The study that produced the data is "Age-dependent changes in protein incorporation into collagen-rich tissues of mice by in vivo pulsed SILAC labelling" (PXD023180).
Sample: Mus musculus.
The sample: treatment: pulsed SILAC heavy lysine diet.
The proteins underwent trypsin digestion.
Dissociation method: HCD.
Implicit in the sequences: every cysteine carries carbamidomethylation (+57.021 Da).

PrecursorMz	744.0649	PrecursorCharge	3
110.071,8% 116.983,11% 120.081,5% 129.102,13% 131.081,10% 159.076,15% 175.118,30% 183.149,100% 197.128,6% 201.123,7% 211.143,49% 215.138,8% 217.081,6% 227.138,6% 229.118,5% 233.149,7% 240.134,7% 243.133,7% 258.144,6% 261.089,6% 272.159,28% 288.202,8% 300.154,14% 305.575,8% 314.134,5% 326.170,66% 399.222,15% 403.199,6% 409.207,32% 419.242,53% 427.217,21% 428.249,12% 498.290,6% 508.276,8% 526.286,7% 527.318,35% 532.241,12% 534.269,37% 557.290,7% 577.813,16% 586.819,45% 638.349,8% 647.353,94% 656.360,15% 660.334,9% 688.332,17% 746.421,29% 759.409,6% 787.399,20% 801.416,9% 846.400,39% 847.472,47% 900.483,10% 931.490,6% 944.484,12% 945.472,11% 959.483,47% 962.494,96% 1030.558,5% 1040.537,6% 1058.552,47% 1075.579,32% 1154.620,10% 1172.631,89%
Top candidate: SAIMEKGELVPLDTVLDMLR (0.99)
Modifications: none
Monoisotopic mass: 2229.1749 Da
Protein match: Adenylate kinase isoenzyme 1 (Ak1, Q9R0Y5)
Neutral mass: 2229.173 Da
Stretches of unproven order: S1-A2, G7-E8
Peak assignments:
131.081: a2
159.076: b2
175.118: y1
183.149: int PL-CO
197.128: int VP
201.123: int TV
211.143: int PL
215.138: int EL-CO
217.081: int DT
229.118: int LD
240.134: int EK-H2O
243.133: int EL
258.144: int EK
261.089: int ME
272.159: b3
288.202: y2
300.154: int GEL
326.170: int PLD
399.222: int GELV
403.199: b4
419.242: y3
427.217: int PLDT
428.249: int KGEL
526.286: int PLDTV
532.241: b5
534.269: y4
577.813: y10-H2O++
586.819: y10++
647.353: y5
660.334: b6
746.421: y6
846.400: b8
847.472: y7
931.490: a9
944.484: y8-H2O
945.472: y8-NH3
959.483: b9
962.494: y8
1030.558: a10
1040.537: b10-H2O
1058.552: b10
1075.579: y9
1154.620: y10-H2O
1172.631: y10